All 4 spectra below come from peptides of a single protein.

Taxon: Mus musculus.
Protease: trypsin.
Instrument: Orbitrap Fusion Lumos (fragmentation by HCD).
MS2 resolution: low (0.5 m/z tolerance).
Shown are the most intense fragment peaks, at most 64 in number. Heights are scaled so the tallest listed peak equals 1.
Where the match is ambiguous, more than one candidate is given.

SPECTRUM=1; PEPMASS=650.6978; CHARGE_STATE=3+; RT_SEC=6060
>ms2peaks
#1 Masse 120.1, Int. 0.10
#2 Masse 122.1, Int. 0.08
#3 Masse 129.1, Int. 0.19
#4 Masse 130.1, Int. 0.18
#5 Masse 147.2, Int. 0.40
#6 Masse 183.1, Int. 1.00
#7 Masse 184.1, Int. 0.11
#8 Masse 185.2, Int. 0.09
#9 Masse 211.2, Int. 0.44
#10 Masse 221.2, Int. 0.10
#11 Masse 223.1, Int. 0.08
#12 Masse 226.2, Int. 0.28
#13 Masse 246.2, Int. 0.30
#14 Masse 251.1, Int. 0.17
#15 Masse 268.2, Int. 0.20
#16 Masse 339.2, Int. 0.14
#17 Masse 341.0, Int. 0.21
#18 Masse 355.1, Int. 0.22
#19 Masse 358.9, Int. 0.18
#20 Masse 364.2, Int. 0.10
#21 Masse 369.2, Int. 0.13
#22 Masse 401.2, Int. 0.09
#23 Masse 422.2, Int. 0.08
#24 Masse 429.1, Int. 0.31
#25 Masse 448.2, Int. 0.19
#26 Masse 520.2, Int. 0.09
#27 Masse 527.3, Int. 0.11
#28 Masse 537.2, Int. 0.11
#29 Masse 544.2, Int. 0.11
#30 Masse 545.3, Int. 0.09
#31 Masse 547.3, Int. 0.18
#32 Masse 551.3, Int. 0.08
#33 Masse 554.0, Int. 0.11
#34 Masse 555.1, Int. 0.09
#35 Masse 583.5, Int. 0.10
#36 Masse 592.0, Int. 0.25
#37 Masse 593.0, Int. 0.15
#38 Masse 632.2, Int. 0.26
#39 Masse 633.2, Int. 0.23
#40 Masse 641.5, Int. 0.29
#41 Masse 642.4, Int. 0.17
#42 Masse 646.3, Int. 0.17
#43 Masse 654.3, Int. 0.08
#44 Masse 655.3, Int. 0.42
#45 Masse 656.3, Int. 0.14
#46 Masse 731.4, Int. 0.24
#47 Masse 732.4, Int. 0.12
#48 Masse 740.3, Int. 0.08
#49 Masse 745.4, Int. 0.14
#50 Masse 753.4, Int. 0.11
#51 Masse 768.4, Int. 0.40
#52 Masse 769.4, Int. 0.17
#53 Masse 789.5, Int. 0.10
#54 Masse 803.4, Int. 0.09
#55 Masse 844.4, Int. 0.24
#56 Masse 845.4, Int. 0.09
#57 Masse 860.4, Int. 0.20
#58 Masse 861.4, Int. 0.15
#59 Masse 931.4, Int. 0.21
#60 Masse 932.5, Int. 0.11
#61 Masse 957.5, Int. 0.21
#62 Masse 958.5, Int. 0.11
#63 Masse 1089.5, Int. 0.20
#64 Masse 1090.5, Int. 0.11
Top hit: HLIYQIPQLLVNQENK
How sure: almost certain, 99%
Fragment ions:
b5	655.3
b6	768.4
y1	147.2
y5	632.2
y10²⁺	592.0
y7	844.4
y6	731.4
y8	957.5
y1-H2O	129.1
b2	251.1
b6 iso1	769.4
b5 iso1	656.3
y6 iso1	732.4
b4	527.3
y8 iso1	958.5
b9²⁺	554.0
b3	364.2
a2	223.1
y2-H2O²⁺	122.1

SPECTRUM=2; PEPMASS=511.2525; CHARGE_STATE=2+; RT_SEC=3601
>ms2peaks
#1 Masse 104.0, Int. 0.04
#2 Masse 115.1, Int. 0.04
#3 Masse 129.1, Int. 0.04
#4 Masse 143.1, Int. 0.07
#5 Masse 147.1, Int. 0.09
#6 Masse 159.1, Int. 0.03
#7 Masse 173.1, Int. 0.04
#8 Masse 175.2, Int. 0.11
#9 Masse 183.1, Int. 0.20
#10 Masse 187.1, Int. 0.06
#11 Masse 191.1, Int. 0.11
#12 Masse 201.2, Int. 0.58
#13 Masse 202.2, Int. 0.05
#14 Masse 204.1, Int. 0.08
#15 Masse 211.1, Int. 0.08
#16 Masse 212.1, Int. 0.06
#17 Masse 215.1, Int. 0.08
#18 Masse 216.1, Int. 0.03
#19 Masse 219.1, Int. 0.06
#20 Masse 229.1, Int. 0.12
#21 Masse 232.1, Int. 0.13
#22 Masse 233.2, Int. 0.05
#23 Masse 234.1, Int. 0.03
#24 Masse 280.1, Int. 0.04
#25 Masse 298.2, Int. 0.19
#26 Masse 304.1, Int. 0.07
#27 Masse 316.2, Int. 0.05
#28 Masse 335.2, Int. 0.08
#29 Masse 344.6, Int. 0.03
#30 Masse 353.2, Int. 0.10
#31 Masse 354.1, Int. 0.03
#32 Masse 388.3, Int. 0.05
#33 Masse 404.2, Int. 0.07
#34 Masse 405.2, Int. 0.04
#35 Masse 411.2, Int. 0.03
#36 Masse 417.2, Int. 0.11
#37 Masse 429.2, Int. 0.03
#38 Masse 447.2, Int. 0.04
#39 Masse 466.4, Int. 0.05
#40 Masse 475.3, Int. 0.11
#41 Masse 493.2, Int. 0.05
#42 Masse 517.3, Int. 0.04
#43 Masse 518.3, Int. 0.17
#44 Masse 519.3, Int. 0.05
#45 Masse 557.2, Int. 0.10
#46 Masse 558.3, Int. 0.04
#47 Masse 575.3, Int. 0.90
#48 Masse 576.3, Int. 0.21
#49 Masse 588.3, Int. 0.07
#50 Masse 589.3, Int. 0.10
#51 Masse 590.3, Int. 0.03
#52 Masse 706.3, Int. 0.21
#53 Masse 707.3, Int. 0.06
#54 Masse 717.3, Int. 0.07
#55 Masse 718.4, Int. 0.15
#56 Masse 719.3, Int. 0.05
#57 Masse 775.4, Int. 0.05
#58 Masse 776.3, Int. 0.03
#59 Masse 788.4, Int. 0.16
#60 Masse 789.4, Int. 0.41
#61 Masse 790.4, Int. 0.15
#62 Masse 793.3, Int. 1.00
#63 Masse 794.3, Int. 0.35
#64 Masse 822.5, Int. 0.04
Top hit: EVSMGTIER
How sure: almost certain, 99%
Fragment ions:
y7	793.3
y5	575.3
a2	201.2
y7 iso1	794.3
y6	706.3
y5 iso1	576.3
b3-H2O	298.2
y4	518.3
b7	718.4
b2	229.1
y3	417.2
y1	175.2
y5-H2O	557.2
b2-H2O	211.1
y2	304.1
y6 iso1	707.3
b3	316.2
y7-H2O	775.4
y4 iso1	519.3
b7 iso1	719.3
immonium M	104.0
b4	447.2
b4-H2O	429.2

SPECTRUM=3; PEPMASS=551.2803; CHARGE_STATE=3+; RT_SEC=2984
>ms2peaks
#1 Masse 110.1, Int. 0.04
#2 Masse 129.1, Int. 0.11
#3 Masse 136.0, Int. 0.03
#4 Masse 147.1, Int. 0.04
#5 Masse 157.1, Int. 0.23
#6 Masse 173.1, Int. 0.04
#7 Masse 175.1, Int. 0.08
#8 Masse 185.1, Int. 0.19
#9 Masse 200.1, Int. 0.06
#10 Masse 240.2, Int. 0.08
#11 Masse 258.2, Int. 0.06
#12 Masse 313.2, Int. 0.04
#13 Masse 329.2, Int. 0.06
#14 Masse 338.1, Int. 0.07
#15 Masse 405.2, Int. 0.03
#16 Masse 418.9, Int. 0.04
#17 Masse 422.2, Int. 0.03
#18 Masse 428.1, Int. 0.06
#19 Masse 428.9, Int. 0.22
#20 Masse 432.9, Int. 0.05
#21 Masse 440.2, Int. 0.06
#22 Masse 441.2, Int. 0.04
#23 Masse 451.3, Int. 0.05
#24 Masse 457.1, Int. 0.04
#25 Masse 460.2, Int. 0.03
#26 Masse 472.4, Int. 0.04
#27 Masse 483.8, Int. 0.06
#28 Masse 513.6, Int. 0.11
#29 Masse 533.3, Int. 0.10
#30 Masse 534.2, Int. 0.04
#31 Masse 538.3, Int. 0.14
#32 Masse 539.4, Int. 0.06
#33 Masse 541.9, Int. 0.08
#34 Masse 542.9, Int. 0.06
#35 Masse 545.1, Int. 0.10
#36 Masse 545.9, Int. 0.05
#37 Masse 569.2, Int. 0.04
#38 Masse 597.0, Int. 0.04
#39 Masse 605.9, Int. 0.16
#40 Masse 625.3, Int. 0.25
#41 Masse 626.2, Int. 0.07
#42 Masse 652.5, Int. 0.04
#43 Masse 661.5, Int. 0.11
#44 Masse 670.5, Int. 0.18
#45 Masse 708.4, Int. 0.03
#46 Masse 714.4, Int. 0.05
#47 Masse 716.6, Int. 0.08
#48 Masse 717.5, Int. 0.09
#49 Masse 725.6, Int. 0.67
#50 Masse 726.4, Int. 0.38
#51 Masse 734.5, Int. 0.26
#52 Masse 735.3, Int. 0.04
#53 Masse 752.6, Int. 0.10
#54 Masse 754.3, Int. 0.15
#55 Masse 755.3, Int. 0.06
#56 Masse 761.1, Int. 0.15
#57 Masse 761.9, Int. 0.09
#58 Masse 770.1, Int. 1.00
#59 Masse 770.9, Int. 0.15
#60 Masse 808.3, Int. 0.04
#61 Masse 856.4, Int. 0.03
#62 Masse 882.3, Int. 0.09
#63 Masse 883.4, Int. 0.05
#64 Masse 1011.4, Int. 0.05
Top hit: IAQEKAEQESSLYR
How sure: almost certain, 99%
Fragment ions:
y13²⁺	770.1
y12-H2O²⁺	725.6
y12²⁺	734.5
y5	625.3
a2 or y1-H2O	157.1
b2	185.1
y11²⁺	670.5
y10²⁺	605.9
y6	754.3
y4	538.3
y13³⁺	513.6
y11-H2O²⁺	661.5
y7	882.3
y1	175.1
y9²⁺	541.9
y5 iso1	626.2
y2	338.1
y4 iso1	539.4
y6 iso1	755.3
y8	1011.4
y3	451.3
y7 iso1	883.4
b3	313.2
immonium Y	136.0

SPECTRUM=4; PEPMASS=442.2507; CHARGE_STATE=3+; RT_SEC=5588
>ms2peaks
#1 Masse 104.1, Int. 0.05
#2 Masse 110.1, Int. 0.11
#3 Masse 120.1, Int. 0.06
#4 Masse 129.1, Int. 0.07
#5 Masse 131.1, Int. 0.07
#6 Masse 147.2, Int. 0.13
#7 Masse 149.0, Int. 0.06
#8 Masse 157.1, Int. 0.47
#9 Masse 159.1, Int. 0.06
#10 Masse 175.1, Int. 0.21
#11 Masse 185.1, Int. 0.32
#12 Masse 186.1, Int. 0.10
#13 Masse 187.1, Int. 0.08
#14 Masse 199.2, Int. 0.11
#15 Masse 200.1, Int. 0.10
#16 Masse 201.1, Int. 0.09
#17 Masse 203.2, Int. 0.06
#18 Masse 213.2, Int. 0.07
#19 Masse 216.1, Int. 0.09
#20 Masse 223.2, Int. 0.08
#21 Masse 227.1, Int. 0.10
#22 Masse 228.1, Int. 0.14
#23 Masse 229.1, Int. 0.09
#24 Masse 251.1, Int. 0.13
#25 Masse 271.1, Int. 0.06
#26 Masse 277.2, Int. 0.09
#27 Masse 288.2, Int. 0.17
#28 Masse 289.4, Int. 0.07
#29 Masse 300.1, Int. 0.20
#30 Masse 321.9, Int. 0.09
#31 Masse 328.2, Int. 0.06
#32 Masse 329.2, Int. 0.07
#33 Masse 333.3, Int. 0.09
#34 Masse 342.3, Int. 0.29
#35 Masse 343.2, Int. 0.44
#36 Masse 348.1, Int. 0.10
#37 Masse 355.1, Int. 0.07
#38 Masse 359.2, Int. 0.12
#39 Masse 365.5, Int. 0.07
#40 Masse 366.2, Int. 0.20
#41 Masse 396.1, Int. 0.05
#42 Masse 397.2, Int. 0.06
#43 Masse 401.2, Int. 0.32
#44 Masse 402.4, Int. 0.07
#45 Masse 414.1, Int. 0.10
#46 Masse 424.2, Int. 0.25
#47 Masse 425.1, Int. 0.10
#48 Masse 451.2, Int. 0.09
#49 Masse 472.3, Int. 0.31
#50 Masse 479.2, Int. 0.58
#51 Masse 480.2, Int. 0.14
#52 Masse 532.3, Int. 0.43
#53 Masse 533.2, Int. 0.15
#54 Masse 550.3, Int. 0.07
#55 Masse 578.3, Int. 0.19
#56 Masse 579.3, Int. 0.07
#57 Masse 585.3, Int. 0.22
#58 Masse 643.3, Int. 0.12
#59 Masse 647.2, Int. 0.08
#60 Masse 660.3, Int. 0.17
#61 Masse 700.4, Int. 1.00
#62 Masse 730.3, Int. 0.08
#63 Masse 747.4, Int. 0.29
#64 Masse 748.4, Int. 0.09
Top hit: HLDLVSQMIIR
How sure: almost certain, 99%
Fragment ions:
b4	479.2
y1-H2O	157.1
y4	532.3
y3	401.2
y6	747.4
y1	175.1
b3	366.2
b5	578.3
y2	288.2
y5	660.3
y4 iso1	533.2
b2	251.1
immonium H	110.1
b3-H2O	348.1
y6 iso1	748.4
b6²⁺	333.3
a2	223.2
y6-NH3	730.3
b5 iso1	579.3
y3 iso1	402.4
y2-NH3	271.1
b7²⁺	397.2
immonium M	104.1

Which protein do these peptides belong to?
Midasin (Mdn1, A2ANY6).